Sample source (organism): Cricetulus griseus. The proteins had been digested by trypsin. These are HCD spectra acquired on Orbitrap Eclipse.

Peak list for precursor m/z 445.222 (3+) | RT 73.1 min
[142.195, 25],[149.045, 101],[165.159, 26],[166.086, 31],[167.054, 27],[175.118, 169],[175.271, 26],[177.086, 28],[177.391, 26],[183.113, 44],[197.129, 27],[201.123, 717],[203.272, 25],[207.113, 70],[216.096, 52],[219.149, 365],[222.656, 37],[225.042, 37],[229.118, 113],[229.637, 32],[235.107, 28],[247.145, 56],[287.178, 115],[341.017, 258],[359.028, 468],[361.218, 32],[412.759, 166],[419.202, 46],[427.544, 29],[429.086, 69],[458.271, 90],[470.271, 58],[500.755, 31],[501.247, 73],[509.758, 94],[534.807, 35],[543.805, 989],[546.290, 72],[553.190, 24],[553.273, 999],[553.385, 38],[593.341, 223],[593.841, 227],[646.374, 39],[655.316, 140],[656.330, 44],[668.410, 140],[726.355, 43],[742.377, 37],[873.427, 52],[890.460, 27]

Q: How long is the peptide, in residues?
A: 11 amino acid residues.

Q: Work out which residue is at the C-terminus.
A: Arginine, symbol R.

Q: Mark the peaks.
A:
y1+	175.118
y3++	222.656
y4++	287.178
y7+	890.460
y8++	509.758
y9++	553.273
b2+	229.118
y6-NH3+	742.377
y7-NH3+	873.427
y8-H2O++	500.755
y8-NH3++	501.247
a2+	201.123

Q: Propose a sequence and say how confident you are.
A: DLSQMADELRR
Probability correct: 0.99

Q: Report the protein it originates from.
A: N-terminal amino-acid N(alpha)-acetyltransferase NatA (LOC103158544, G3HCQ2), residues 150 to 160 (other genes whose proteins hold it: 1).

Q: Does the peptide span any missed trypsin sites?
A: Cleavage did not occur after R10; the total is 1.

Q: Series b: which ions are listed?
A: b2.